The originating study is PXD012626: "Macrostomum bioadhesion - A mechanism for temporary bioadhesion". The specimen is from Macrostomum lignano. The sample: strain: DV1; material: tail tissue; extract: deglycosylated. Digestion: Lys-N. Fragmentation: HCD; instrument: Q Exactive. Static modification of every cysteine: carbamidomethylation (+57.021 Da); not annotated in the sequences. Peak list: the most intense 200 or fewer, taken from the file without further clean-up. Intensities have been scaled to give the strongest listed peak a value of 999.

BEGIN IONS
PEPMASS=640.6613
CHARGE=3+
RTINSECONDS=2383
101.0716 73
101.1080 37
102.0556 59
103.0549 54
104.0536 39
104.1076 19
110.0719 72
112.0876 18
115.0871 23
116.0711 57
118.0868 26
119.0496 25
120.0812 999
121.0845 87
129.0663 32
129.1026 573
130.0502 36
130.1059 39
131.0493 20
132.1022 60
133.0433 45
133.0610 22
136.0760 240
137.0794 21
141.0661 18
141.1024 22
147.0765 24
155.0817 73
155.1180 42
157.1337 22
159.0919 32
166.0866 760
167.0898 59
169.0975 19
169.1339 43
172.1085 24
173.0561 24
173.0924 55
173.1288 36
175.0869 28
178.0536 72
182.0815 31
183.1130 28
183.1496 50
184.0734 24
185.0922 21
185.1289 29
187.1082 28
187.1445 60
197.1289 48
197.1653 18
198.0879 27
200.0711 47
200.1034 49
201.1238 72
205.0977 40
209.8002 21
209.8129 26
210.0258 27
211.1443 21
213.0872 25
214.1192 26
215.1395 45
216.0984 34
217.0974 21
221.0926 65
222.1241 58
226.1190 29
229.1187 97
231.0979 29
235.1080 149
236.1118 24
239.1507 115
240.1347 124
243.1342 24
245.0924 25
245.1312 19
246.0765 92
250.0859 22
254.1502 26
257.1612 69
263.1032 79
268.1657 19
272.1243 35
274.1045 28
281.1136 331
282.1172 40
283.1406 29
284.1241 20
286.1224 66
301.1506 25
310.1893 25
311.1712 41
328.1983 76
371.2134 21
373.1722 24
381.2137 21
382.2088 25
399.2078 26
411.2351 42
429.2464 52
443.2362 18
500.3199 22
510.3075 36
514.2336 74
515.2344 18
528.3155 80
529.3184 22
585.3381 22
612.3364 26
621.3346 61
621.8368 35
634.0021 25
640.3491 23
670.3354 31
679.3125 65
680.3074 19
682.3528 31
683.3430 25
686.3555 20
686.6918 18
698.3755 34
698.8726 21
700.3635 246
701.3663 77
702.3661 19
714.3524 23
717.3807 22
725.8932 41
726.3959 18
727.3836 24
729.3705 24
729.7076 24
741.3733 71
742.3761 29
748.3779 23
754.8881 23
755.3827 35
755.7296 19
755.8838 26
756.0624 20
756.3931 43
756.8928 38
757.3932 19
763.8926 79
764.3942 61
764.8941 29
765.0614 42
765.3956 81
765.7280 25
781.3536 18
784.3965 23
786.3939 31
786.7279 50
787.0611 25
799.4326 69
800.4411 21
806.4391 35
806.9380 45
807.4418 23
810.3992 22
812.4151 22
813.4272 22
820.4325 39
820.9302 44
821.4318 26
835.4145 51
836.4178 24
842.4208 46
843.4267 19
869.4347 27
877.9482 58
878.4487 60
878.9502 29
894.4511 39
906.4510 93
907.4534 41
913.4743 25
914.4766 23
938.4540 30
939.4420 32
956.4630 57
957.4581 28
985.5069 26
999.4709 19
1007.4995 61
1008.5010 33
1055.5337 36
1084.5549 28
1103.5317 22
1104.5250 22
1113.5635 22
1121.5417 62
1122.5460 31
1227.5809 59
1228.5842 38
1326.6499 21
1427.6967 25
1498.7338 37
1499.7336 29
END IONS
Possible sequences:
- KQATVGDVNTARPGMLDF (confidence 0.99)
Formula: C82H134N24O27S; Precursor mass error: +2.6 ppm; Share of listed intensity explained: 56%; Bond coverage: 15 of 17; Protein: ACB domain-containing protein (BOX15_Mlig011452g1, A0A267GI81); Species: Macrostomum lignano
Assignments: {"101.0716": "imm Q", "101.1080": "a1", "104.0536": "imm M", "112.0876": "imm R-17", "120.0812": "imm F", "121.0845": "imm F iso1", "155.0817": "int. PG", "166.0866": "y1", "167.0898": "y1 iso1", "172.1085": "int. QA-28", "173.0561": "int. GD", "173.0924": "int. AT", "173.1288": "int. TV-28", "183.1130": "int. TV-18", "198.0879": "int. NT-18", "200.1034": "int. QA", "201.1238": "int. TV", "214.1192": "int. VN", "216.0984": "int. NT", "229.1187": "int. LD", "239.1507": "b2-18", "240.1347": "b2-17", "245.1312": "int. ML", "257.1612": "b2", "263.1032": "y2-18", "272.1243": "int. VGD", "281.1136": "y2", "282.1172": "y2 iso1", "283.1406": "int. QAT-18", "286.1224": "int. PGM", "301.1506": "int. QAT", "310.1893": "b3-18", "311.1712": "b3-17", "328.1983": "b3", "373.1722": "int. TVGD", "399.2078": "int. PGML", "411.2351": "b4-18", "429.2464": "b4", "443.2362": "int. NTAR", "500.3199": "a5", "510.3075": "b5-18", "514.2336": "int. PGMLD", "515.2344": "int. PGMLD iso1", "528.3155": "b5", "529.3184": "b5 iso1", "585.3381": "b6", "621.3346": "b12(2+)", "621.8368": "b12(2+) iso1", "679.3125": "y6", "682.3528": "b7-18", "683.3430": "b7-17", "698.3755": "b14(2+)", "698.8726": "b14(2+) iso1", "700.3635": "b7", "701.3663": "b7 iso1", "702.3661": "b7 iso2", "754.8881": "b15-18(2+)", "755.3827": "b15-17(2+)", "755.8838": "b15-17(2+) iso1", "763.8926": "b15(2+)", "764.3942": "b15(2+) iso1", "764.8941": "b15(2+) iso2", "799.4326": "b8", "800.4411": "b8 iso1", "820.4325": "b16(2+)", "820.9302": "b16(2+) iso1", "821.4318": "b16(2+) iso2", "835.4145": "y7", "836.4178": "y7 iso1", "869.4347": "b17-17(2+)", "877.9482": "b17(2+)", "878.4487": "b17(2+) iso1", "878.9502": "b17(2+) iso2", "906.4510": "y8", "907.4534": "y8 iso1", "913.4743": "b9", "914.4766": "b9 iso1", "1007.4995": "y9", "1008.5010": "y9 iso1", "1103.5317": "y10-18", "1104.5250": "y10-17", "1121.5417": "y10", "1122.5460": "y10 iso1"}